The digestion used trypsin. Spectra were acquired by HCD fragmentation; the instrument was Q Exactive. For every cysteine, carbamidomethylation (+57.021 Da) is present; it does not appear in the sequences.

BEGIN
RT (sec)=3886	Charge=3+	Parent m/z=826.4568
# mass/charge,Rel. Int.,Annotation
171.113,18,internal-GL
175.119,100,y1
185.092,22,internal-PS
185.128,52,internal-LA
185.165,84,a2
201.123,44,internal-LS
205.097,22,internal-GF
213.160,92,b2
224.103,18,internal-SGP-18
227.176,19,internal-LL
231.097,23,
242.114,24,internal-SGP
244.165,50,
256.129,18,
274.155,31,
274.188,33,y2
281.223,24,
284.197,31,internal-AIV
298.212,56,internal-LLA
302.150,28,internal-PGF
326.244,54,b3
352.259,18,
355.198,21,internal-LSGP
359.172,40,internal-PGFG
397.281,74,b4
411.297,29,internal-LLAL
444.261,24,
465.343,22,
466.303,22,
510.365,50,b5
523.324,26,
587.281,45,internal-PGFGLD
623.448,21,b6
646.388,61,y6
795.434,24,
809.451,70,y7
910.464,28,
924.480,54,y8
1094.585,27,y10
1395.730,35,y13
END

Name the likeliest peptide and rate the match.
VLLALLSGPSMPGFGLDYSTAIVR
Est. probability: 99%